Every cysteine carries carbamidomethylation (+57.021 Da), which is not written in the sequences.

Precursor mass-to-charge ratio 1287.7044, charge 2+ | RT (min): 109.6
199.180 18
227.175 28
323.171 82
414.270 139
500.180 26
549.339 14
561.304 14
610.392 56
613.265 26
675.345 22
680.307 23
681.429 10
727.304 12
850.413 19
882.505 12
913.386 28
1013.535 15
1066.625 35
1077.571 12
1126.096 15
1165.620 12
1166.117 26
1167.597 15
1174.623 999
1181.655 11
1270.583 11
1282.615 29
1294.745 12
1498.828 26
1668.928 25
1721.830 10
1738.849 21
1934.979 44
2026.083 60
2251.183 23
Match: IIPPQPMEGLGFLDALNSAPVPGIK
Posterior probability: 99%
Elemental formula: C119H192N28O33S
Calculated monoisotopic mass: 2573.3927 Da
Mass error: +0.6 ppm
Share of listed intensity explained: 86%
Backbone bonds with an ion: 13 of 24
Organism: Homo sapiens
Neutral mass: 2573.394 Da
Interpreted peaks: 199.180 a2, 227.175 b2, 323.171 PPQ internal, 414.270 y4, 549.339 b5, 610.392 y6, 680.307 PPQPME internal, 681.429 y7, 882.505 y9, 1013.535 y20++, 1066.625 y11, 1077.571 y21++, 1126.096 y22++, 1165.620 y23-H2O++, 1166.117 y23-NH3++, 1174.623 y23++, 1181.655 y12, 1294.745 y13, 1498.828 y15, 1668.928 y17, 2026.083 y20, 2251.183 y22

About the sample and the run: The origin of the sample is Homo sapiens. Recorded for this sample: strain: U2OS; treatment: untreated; time: 0 h; extract: His10-SUMO-2 conjugate purification (denaturing). Proteolytic enzyme: trypsin. MS/MS fragmentation: HCD.